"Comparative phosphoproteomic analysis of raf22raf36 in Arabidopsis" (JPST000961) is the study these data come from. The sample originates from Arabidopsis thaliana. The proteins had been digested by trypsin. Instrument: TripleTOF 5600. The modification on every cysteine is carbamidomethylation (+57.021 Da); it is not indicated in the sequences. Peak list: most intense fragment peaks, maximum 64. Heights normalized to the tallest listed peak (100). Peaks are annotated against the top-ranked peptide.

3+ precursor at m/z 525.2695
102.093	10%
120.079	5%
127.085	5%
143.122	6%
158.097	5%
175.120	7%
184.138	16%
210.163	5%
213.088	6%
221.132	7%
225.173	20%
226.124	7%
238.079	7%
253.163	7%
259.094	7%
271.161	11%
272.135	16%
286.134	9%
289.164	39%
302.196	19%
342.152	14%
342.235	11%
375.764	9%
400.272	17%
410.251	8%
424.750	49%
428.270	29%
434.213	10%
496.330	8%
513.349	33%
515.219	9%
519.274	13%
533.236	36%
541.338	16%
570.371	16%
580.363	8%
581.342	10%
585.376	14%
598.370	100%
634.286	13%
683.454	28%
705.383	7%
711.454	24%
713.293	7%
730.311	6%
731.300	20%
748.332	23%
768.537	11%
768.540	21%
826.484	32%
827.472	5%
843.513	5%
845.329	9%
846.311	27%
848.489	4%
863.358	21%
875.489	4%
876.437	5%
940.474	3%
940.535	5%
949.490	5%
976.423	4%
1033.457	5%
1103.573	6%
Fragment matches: {"b_2-NH3²⁺": 127.09, "y_1": 175.12, "b_2-NH3": 253.16, "y_2-NH3": 272.14, "y_2": 289.16, "a_4": 400.27, "b_4-H2O": 410.25, "b_4": 428.27, "y_4-H2O": 515.22, "p-H2O³⁺": 519.27, "y_4": 533.24, "b_5": 541.34, "b_6-H2O": 580.36, "b_6-NH3": 581.34, "b_6": 598.37, "y_5": 634.29, "b_7": 711.45, "y_6-H2O": 730.31, "y_6-NH3": 731.30, "y_6": 748.33, "b_8": 826.48, "y_7-H2O": 845.33, "y_7-NH3": 846.31, "y_7": 863.36, "b_9": 940.54, "y_8": 976.42, "y_9": 1033.46}
Peptide call: RLASIGLDNTEDNR
How sure: 99%
Modifications: none | Chemical formula: C63H108N22O25 | Calculated monoisotopic mass: 1572.7856 Da | Precursor error: +0.7 ppm | Matched intensity: 55% | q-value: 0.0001 | Order taken from the database: R1-S4, E11-D12